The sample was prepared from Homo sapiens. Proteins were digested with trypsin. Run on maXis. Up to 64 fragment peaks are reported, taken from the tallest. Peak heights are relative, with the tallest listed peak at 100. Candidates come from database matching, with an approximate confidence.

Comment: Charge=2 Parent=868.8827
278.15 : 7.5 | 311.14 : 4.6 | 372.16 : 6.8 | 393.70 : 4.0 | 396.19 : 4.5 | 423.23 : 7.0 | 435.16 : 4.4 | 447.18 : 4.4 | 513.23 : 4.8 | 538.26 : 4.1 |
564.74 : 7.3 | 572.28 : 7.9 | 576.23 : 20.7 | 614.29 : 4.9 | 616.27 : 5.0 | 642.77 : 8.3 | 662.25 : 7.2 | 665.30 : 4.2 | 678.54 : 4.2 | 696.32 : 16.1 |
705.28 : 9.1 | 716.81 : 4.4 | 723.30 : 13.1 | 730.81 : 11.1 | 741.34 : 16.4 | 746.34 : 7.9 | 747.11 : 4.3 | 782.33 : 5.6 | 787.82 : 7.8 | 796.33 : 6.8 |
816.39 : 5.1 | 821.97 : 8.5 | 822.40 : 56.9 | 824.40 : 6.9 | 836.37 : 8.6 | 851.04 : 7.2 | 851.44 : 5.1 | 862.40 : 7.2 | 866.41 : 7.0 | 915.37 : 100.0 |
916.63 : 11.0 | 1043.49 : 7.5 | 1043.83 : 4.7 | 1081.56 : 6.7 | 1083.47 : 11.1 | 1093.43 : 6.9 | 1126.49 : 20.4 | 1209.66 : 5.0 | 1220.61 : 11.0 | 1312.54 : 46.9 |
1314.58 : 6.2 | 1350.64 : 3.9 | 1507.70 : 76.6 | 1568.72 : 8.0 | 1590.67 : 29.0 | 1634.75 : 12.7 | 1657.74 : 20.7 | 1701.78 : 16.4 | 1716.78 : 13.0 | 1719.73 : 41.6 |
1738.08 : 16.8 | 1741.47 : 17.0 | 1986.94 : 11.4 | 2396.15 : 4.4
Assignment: NDGHYRGDPNWFMK (90%)
Mods: none
Calculated monoisotopic mass: 1735.7525 Da
Precursor error: -1.0 ppm
Bonds covered: 5 of 13
Source protein: Transgelin (TAGLN, Q01995)
Location: 141-154
Measured neutral mass: 1735.751 Da
Stretches of unproven order: N1-D2, G3-D8, P9-W11
Matched peaks: b8 915.37; y12 1507.70; y6 822.40; b11 1312.54; b13 1590.67; y2 278.15; b7-H2O 782.33